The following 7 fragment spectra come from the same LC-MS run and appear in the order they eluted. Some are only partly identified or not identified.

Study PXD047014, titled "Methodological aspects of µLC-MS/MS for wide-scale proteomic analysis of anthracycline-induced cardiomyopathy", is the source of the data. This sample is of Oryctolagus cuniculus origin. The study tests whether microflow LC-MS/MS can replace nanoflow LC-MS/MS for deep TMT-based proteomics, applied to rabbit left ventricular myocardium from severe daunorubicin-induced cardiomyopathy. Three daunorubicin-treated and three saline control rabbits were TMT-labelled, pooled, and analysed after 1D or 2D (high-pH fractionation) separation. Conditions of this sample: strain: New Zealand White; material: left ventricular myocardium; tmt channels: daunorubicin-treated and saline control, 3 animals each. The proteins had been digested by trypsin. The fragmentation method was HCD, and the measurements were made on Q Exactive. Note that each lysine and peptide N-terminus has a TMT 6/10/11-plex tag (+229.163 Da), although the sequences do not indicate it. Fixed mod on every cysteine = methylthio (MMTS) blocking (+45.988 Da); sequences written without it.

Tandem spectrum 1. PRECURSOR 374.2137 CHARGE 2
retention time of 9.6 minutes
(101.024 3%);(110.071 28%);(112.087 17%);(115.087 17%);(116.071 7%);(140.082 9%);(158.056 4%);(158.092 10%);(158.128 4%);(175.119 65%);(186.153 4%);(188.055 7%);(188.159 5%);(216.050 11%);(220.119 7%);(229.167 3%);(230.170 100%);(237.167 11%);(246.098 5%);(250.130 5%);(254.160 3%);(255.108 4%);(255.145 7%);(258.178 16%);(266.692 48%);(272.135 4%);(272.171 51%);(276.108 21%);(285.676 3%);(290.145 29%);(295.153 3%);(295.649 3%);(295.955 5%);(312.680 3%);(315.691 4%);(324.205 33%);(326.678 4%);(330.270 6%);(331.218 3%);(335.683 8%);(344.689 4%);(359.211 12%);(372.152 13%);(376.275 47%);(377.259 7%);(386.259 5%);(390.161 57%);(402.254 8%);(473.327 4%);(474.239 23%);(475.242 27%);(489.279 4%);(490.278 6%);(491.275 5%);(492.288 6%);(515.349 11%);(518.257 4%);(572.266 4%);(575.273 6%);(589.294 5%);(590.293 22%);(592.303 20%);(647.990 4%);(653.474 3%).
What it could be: no peptide assigned

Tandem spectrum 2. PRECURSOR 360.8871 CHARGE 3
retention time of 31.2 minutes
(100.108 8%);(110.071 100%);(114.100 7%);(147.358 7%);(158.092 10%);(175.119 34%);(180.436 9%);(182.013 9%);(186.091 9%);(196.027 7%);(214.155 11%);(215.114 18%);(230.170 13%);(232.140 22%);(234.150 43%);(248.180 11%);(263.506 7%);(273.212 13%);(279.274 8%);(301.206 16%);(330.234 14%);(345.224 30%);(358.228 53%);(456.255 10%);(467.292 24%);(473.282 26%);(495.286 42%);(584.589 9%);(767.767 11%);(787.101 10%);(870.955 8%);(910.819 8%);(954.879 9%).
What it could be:
1. AGHIQIGR | 0.98
Explained intensity: 69%
Cleavages seen: 7 of 7
Order not shown by the fragments: none
What each peak is: 110.071 imm(H), 358.228 b2, 495.286 b3, 175.119 y1, 345.224 y3, 473.282 y4, 467.292 a3, 232.140 y2, 215.114 y2-NH3, 301.206 b1, 330.234 a2, 230.170 whole tag, 273.212 a1, 158.092 y1-NH3, 456.255 y4-NH3

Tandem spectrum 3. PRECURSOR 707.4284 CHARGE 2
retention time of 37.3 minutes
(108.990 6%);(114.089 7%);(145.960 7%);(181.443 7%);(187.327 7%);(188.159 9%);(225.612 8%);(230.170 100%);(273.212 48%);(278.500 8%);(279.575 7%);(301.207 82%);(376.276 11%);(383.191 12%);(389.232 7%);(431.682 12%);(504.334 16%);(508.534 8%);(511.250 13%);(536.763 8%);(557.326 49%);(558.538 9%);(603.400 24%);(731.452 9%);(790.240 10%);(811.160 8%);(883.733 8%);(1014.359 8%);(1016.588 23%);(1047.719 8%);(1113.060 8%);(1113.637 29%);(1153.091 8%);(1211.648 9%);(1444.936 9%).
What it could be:
1. APPSTQVQK | 0.90
Explained intensity: 69%
Cleavages seen: 6 of 8
Order not shown by the fragments: P3-T5
What each peak is: 230.170 whole tag, 301.207 b1, 557.326 y8^2+, 273.212 a1, 1113.637 y8, 603.400 y3, 1016.588 y7, 504.334 y2, 511.250 internal-PPSTQ, 383.191 internal-PPST, 376.276 y1, 731.452 y4

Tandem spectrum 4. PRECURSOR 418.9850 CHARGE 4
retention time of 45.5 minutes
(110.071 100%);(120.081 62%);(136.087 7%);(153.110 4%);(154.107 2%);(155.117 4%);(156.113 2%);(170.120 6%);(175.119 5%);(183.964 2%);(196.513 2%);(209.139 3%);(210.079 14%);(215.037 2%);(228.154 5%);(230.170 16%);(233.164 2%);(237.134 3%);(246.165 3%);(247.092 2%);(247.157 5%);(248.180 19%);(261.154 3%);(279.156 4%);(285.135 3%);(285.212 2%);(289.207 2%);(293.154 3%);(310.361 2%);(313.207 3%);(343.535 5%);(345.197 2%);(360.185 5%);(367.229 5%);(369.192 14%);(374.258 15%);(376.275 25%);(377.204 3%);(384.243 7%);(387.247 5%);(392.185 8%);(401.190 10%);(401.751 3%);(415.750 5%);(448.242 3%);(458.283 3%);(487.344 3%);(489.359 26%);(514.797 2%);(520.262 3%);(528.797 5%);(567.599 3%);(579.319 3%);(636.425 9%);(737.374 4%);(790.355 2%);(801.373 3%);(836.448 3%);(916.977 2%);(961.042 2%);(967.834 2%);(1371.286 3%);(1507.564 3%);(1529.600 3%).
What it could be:
1. M[Oxidation]AHTDVHFLK | 0.80
What each peak is: 110.071 imm(H), 120.081 imm(F), 489.359 y2, 376.275 y1, 230.170 whole tag, 401.190 b5^2+, 636.425 y3, 392.185 b5-H2O^2+, 384.243 b2-CH4SO, 387.247 y4^2+, 737.374 b5-CH4SO, 836.448 b6-CH4SO, 448.242 b2, 377.204 b1, 285.135 internal-HF, 801.373 b5, 237.134 internal-VH, 293.154 b3^2+, 209.139 internal-VH-CO

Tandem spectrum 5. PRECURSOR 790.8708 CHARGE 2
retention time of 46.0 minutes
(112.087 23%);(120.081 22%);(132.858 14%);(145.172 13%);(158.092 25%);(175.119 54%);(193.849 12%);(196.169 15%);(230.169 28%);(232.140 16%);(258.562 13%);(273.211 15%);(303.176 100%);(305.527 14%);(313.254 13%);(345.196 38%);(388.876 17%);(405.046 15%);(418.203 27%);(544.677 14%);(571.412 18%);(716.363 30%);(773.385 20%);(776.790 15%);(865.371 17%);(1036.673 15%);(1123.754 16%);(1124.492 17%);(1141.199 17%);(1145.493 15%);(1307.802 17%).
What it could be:
1. DELEGFQDDAGR | 0.85
Explained intensity: 59%
Cleavages seen: 7 of 11
Order not shown by the fragments: E2-E4, F6-D8
What each peak is: 303.176 y3, 175.119 y1, 345.196 b1, 716.363 b4, 230.169 whole tag, 418.203 y4, 158.092 y1-NH3, 112.087 imm(R-NH3), 120.081 imm(F), 773.385 b5, 865.371 y8, 232.140 y2

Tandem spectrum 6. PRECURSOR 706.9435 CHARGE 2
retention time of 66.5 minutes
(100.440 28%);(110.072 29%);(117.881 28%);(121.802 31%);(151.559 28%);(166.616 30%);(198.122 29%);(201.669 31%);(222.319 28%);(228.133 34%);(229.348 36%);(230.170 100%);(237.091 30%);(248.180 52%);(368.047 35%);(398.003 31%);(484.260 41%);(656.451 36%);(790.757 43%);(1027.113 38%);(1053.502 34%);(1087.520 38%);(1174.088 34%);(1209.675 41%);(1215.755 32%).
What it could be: no reliable match

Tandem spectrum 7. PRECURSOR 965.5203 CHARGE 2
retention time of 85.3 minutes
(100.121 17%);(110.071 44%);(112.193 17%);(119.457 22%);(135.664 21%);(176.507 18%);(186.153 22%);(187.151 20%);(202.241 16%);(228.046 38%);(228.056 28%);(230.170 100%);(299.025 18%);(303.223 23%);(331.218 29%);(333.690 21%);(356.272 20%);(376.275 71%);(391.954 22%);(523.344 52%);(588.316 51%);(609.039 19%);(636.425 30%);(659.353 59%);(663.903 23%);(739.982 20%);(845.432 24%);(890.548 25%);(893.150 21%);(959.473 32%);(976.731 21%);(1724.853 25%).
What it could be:
1. TQEAWNMFGIFK | 0.99
Explained intensity: 49%
Cleavages seen: 8 of 11
Order not shown by the fragments: Q2-E3, M7-G9
What each peak is: 230.170 whole tag, 376.275 y1, 659.353 b4, 523.344 y2, 588.316 b3, 959.473 b6, 636.425 y3, 331.218 b1, 845.432 b5, 303.223 a1